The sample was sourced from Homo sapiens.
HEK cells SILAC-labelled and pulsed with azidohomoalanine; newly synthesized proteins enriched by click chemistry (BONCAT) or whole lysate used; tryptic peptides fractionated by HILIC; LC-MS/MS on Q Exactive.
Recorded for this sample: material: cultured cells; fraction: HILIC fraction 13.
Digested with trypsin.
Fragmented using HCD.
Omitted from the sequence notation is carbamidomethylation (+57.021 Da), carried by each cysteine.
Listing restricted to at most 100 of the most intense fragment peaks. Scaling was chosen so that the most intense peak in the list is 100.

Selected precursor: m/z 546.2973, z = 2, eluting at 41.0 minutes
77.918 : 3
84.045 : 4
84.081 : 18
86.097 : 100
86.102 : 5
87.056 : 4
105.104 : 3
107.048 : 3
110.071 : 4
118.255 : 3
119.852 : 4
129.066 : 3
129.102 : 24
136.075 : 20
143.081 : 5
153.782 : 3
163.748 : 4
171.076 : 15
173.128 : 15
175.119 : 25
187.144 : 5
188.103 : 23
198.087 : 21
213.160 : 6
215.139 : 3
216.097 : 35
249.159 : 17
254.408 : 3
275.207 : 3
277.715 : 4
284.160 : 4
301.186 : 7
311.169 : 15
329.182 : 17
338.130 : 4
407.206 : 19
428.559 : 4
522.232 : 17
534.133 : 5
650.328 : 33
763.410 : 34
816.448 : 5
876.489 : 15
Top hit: NTLIKDTMR (very high, 99%)
PTMs: none
Elemental formula: C45H82N14O15S
Theoretical neutral mass: 1090.5805 Da
Intensity explained: 69%
Cleavages seen: 6 of 8
Organism: Homo sapiens
Observed mass: 1090.580 Da
Order not fixed by the main ion series: N1-T2, T7-M8
Peak identities:
86.097 → immonium L/I
216.097 → b2+
763.410 → y6+
650.328 → y5+
175.119 → y1+
188.103 → a2+
198.087 → b2-H2O+
407.206 → y3+
84.081 → immonium K-NH3
329.182 → b3+
522.232 → y4+
876.489 → y7+
311.169 → b3-H2O+
301.186 → a3+
187.144 → int TL-CO
87.056 → a1+
215.139 → int TL